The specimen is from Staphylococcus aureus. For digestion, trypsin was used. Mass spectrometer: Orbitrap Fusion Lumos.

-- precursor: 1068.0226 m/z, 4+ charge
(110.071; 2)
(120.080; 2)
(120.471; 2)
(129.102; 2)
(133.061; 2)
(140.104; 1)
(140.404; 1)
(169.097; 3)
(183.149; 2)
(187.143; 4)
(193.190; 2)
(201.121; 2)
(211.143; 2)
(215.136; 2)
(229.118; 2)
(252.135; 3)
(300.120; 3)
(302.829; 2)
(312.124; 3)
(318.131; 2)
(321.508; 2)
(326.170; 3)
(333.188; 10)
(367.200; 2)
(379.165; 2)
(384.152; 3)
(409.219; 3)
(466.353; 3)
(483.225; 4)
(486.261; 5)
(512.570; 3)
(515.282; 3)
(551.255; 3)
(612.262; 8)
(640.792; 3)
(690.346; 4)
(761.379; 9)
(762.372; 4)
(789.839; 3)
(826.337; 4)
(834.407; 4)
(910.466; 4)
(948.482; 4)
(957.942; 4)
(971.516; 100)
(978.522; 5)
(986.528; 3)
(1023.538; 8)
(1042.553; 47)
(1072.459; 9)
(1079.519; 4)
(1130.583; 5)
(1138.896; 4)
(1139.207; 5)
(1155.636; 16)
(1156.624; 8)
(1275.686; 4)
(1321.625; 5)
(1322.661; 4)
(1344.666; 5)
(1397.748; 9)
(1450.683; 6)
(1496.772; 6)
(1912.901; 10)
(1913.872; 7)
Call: TTDVTGVVHLPEGTEMVM(+15.99)PGDNVEM(+15.99)TVELIAPIAIEDGTR, possible; else TTDVTGVVHLPEGTEM(+15.99)VMPGDNVEM(+15.99)TVELIAPIAIEDGTR, unlikely; else TTDVTGVVHLPEGTEM(+15.99)VM(+15.99)PGDNVEMTVELIAPIAIEDGTR, unlikely
From protein: Elongation factor Tu (tuf, P64028); Location: 335-374; Protein's organism: Staphylococcus aureus; Measured neutral mass: 4268.061 Da
What each peak is for the first candidate:
971.516,y9
1042.553,y10
1155.636,y11
333.188,y3
1397.748,y13
761.379,y7
1023.538,b10
612.262,internal PGDNVE
1913.872,b18
486.261,y9++
978.522,y18-NH3++
910.466,b9
834.407,b16++
690.346,y6
384.152,internal PGDN
169.097,internal AP
300.120,b3-H2O
229.118,internal VE
318.131,b3
183.149,internal LP-CO
211.143,internal LP
201.121,internal VT
110.071,H immonium